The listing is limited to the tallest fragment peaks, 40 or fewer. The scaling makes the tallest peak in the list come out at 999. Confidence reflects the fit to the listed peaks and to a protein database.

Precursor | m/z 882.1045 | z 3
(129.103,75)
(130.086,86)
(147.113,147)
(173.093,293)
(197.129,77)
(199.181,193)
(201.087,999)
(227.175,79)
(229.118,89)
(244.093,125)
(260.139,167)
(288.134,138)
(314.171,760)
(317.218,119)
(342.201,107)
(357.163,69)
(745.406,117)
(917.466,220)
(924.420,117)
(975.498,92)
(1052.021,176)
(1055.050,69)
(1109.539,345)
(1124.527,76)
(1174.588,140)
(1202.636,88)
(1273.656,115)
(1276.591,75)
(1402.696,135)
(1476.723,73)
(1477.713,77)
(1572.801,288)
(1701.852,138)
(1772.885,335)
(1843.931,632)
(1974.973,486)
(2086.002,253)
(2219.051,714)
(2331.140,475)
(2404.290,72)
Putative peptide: AELLDQMAAEGIEVEKGDLAEDAVK (confidence 0.99)
Modified residues: none; Calculated mass: 2643.2949 Da; Matched intensity: 78%; From protein: Probable ribosomal RNA small subunit methyltransferase B (rsmB, P94464); Location: 192-216; Organism: Bacillus subtilis
Assignments:
- y1-H2O, 129.103
- y1-NH3, 130.086
- y1, 147.113
- a2, 173.093
- internal LL-CO, 199.181
- b2, 201.087
- internal LL, 227.175
- internal LD, 229.118
- internal DQ, 244.093
- b3, 314.171
- y3, 317.218
- internal LLD, 342.201
- y7, 745.406
- y9, 917.466
- y20++, 1052.021
- y21++, 1109.539
- y11, 1174.588
- y12, 1273.656
- y13, 1402.696
- y15, 1572.801
- y16, 1701.852
- y17, 1772.885
- y18, 1843.931
- y19, 1974.973
- y20-NH3, 2086.002
- y22, 2331.140

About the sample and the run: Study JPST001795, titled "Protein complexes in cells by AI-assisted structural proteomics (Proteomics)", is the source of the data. The sample is from Bacillus subtilis subsp. subtilis str. 168. Sample details: strain: 168. The peptides result from digestion with trypsin. The spectra were recorded on Q Exactive.